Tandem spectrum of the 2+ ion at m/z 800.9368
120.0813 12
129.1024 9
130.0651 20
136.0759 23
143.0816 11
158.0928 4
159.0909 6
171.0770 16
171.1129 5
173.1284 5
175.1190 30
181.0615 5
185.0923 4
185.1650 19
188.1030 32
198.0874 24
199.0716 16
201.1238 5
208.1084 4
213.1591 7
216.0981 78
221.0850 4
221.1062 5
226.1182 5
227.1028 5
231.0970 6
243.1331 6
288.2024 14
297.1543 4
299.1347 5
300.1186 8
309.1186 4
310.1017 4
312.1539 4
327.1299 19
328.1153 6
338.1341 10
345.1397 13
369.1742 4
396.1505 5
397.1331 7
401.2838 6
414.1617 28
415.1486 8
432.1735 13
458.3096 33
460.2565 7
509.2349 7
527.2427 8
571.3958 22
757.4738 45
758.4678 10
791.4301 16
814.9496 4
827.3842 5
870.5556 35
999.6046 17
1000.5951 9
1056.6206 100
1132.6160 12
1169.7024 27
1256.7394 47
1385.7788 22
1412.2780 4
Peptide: NTESLGELWLGLLR [99%]
Chemical formula: C72H117N19O22
Bonds covered: 12 of 13
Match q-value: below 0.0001
Species: Homo sapiens
Observed mass: 1599.859 Da
Order not fixed by the main ion series: N1-T2
Assigned peaks: 1056.62 [y_9]; 216.10 [b_2]; 1256.74 [y_11]; 757.47 [y_6]; 870.56 [y_7]; 458.31 [y_4]; 188.10 [a_2]; 175.12 [y_1]; 414.16 [b_4-H2O]; 1169.70 [y_10]; 198.09 [b_2-H2O]; 1385.78 [y_12]; 571.40 [y_5]; 327.13 [b_3-H2O]; 999.60 [y_8]; 199.07 [b_2-NH3]; 288.20 [y_2]; 345.14 [b_3]; 432.17 [b_4]; 415.15 [b_4-NH3]; 527.24 [b_5-H2O]; 159.09 [W immonium]; 243.13 [internal EL]; 328.12 [b_3-NH3]; 231.10 [internal TE]; 401.28 [y_3]; 171.11 [internal LG]; 827.38 [b_8-NH3]; 173.13 [internal SL-CO]; 201.12 [internal SL]; 158.09 [y_1-NH3]

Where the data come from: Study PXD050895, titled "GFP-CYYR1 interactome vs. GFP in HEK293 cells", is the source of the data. organism=Homo sapiens. Experimental condition: strain: HEK293; material: cell lysate; extract: GFP-Trap affinity pull-down. Proteolytic enzyme: trypsin. Instrument = Q Exactive HF-X; fragmentation = HCD.